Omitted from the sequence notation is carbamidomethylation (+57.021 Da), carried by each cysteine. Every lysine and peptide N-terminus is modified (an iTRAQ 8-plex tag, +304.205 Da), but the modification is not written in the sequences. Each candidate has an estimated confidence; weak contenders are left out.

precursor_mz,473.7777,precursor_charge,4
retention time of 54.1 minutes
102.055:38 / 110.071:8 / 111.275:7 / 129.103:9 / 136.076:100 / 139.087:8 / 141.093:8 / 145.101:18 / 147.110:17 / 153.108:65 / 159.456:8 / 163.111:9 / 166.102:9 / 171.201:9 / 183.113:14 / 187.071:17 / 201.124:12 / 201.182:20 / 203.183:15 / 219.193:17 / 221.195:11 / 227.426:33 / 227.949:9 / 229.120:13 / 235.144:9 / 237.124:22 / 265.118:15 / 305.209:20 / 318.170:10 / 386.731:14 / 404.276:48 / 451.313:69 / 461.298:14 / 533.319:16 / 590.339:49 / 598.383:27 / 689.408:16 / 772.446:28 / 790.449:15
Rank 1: VGEVTYVELFK
Confidence: confident
Mods: only the fixed ones
Elemental formula: C75[13C]14H142N18[15N]2O24
Calculated mass: 1891.0916 Da
Precursor error: -5.2 ppm
Intensity explained: 54%
Cleavages seen: 7 of 10
Order taken from the database: Y6-L9
Annotated peaks: imm(Y) (136.076); y1 (451.313); b3 (590.339); b1 (404.276); imm(E) (102.055); b5-H2O (772.446); y2 (598.383); tag ion (305.209); internal GE (187.071); b4 (689.408); b5 (790.449); internal TY (265.118); b2 (461.298)

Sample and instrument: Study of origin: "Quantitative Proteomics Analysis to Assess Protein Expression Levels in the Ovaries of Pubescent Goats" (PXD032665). Taxon: Capra hircus. Sample conditions: strain: Anhui white goat; material: ovary; itraq mix: prepubertal and pubertal ovaries. The digest was prepared with trypsin. Mass spectrometer: Q Exactive HF.